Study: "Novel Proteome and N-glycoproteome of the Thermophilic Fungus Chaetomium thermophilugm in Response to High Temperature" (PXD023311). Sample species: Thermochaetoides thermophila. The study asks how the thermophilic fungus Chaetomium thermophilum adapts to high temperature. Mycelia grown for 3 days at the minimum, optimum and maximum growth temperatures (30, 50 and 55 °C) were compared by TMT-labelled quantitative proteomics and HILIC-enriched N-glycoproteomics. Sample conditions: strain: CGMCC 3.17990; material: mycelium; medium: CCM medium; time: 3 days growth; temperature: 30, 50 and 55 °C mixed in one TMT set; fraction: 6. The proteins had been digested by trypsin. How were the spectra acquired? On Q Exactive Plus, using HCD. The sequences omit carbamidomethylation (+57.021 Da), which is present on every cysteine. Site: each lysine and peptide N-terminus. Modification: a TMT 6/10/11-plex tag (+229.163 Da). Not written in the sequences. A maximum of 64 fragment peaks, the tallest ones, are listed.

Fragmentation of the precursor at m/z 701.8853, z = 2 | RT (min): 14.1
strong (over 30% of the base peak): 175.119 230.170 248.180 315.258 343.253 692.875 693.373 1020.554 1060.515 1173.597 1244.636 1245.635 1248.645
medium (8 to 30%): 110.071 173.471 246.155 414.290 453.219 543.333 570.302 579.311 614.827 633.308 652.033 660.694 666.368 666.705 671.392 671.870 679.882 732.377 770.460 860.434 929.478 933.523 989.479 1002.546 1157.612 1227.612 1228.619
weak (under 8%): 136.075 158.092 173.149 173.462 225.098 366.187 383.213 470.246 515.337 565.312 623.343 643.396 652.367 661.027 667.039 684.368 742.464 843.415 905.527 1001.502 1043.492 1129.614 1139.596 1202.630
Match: IAEQVYSHAR
Reliability: 0.99
Lower-ranked matches: none
Modified residues: only the fixed ones
Monoisotopic mass: 1401.7568 Da
Error: -0.5 ppm
Cleavages seen: 9 of 9
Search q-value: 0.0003
Stretches of unproven order: none
Peak labels: {"y9": 1060.52, "precursor-NH3 2+": 693.37, "whole tag": 230.17, "y1": 175.12, "b1": 343.25, "b7": 1020.55, "a1": 315.26, "precursor-H2O 2+": 692.88, "b5": 770.46, "b6": 933.52, "b4": 671.39, "H immonium": 110.07, "y8": 989.48, "y7": 860.43, "b3": 543.33, "b2": 414.29, "b8": 1157.61, "y5": 633.31, "b9 2+": 614.83, "b7-H2O": 1002.55, "y6": 732.38, "b8 2+": 579.31, "y4-NH3": 453.22, "b8-H2O 2+": 570.30, "y2": 246.16, "a5": 742.46, "y9-NH3": 1043.49, "y3-NH3": 366.19, "y4": 470.25, "a8": 1129.61, "Y immonium": 136.08, "y3": 383.21, "y7-NH3": 843.42, "int. SH": 225.10, "b8-H2O": 1139.60, "a3": 515.34, "a4": 643.40, "a6": 905.53, "y1-NH3": 158.09}